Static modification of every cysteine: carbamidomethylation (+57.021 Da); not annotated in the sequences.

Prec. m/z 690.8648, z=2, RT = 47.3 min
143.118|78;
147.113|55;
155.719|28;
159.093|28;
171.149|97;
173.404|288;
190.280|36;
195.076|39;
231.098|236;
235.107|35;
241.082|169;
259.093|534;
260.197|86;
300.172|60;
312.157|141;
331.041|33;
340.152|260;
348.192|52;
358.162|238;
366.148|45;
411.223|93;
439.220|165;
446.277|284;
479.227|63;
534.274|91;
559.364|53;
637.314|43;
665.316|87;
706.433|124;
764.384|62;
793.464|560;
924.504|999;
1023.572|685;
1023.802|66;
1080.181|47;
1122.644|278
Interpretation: EEVVMSFLWLK 0.99
Elemental formula: C66H101N13O17S
Precursor error: -0.6 ppm
Share of listed intensity explained: 81%
Bonds covered: 9 of 10
Fragment assignments:
147.113: y1
159.093: immonium W
231.098: a2
235.107: internal-SF
241.082: b2-H2O
259.093: b2
260.197: y2
300.172: internal-LW
340.152: b3-H2O
348.192: internal-SFL
358.162: b3
366.148: internal-MSF
439.220: b4-H2O
446.277: y3
534.274: internal-SFLW
559.364: y4
706.433: y5
793.464: y6
924.504: y7
1023.572: y8
1122.644: y9

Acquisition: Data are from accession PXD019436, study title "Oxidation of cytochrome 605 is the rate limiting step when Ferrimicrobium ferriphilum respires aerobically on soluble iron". The sample originates from Ferrimicrobium acidiphilum DSM 19497. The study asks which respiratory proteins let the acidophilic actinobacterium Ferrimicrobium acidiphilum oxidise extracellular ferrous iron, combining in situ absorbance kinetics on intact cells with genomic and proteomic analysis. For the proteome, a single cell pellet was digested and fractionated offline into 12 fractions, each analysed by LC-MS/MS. Recorded for this sample: strain: DSM 19497; material: cells. Digestion was done with trypsin. MS/MS on Orbitrap Fusion, fragmentation by HCD.